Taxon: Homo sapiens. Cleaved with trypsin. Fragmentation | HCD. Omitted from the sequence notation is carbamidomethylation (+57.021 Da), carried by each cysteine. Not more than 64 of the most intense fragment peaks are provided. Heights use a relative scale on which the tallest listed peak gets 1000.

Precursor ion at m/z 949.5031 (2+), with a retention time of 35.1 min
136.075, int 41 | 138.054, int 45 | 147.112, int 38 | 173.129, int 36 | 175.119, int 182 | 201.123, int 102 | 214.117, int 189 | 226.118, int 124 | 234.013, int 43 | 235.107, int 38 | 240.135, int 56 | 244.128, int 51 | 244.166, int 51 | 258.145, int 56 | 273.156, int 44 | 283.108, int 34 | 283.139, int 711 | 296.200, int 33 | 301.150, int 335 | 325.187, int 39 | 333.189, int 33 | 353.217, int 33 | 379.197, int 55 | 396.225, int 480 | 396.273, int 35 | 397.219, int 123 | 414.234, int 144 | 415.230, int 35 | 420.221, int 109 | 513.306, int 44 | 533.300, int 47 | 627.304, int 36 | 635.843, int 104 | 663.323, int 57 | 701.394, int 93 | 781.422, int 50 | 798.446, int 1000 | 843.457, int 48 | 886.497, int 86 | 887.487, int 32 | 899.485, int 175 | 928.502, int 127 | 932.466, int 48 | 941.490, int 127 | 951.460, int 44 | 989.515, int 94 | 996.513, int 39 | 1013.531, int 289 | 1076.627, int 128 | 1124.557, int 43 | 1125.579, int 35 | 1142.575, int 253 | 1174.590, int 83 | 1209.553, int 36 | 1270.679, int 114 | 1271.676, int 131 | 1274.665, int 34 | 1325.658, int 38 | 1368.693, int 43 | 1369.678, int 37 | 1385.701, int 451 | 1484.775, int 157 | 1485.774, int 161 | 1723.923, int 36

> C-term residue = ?
It is arginine (R).

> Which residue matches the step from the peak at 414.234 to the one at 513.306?
The difference is 99.072, which corresponds to valine (V), residue mass 99.068.

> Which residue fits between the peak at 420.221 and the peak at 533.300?
The residue mass of leucine or isoleucine (L/I) is 113.084, which matches the gap of 113.079.

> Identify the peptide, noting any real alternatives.
[+43.0058]-GLSLVDKENTPPALSGTR
ID confidence: almost certain
Competing matches: none found

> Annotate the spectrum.
internal-LS-CO: 173.13
y1: 175.12
internal-LS: 201.12
b2: 214.12
internal-KE-H2O: 240.14
internal-DK: 244.13
internal-KE: 258.15
a3: 273.16
b3-H2O: 283.14
b3: 301.15
y3: 333.19
b4-H2O: 396.23
b4: 414.23
y4: 420.22
b5: 513.31
y5: 533.30
y12²⁺: 635.84
y7: 701.39
y8-NH3: 781.42
y8: 798.45
y9: 899.49
y10-NH3: 996.51
y10: 1013.53
y11-H2O: 1124.56
y11: 1142.58
y12: 1270.68
y12+i: 1271.68
y13-NH3: 1368.69
y13: 1385.70
y14: 1484.78
y14+i: 1485.77